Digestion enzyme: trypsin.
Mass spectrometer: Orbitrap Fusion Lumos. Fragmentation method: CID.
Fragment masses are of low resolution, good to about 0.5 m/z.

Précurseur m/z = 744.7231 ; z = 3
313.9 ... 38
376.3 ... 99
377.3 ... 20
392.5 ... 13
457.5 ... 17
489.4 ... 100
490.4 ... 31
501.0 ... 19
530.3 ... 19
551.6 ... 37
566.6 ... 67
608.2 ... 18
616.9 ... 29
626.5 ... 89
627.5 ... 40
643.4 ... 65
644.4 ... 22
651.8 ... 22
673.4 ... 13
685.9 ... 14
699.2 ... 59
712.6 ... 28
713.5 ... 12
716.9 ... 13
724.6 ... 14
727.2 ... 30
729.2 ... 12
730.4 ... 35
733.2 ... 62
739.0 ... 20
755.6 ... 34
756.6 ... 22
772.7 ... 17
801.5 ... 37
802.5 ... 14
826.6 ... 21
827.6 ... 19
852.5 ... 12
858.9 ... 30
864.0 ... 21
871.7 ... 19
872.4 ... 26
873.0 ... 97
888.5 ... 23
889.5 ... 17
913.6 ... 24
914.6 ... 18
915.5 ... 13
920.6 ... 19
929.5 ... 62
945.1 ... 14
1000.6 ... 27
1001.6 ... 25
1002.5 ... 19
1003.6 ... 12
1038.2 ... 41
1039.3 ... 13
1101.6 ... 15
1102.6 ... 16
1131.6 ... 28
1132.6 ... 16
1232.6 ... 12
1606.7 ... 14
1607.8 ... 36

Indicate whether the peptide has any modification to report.
Yes, a TMT 6/10/11-plex tag on the N-terminus and a TMT 6/10/11-plex tag on K17.

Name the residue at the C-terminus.
Lysine, i.e. K.

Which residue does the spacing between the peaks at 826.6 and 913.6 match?
A difference of 87.0 is observed; it matches serine (S), residue mass 87.0.

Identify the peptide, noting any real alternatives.
[TMT6plex]-DNALSASNETSSAEHLK[TMT6plex] (confident, 99%)

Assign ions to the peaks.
{"376.3": "y1", "489.4": "y2", "626.5": "y3", "313.9": "y3²⁺", "755.6": "y4", "826.6": "y5", "913.6": "y6", "457.5": "y6²⁺", "1000.6": "y7", "501.0": "y7²⁺", "1101.6": "y8", "551.6": "y8²⁺", "530.3": "b3", "643.4": "b4", "730.4": "b5", "801.5": "b6", "888.5": "b7", "1131.6": "b9", "566.6": "b9²⁺", "1232.6": "b10", "616.9": "b10²⁺", "1606.7": "b14", "872.4": "b15²⁺", "739.0": "precursor-H2O³⁺", "377.3": "y1 isotope", "490.4": "y2 isotope", "627.5": "y3 isotope", "644.4": "b4 isotope", "802.5": "b6 isotope", "889.5": "b7 isotope", "1132.6": "b9 isotope"}

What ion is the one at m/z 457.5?
mz=457.5; ion=y6²⁺; description=the last 6 residues (SAEHLK), charge 2+

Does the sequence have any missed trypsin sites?
Zero.

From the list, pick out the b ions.
b3, b4, b5, b6, b7, b9, b10, b14 and b15.

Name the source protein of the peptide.
Unconventional myosin-IXa (MYO9A, B2RTY4), residues 1371 to 1387.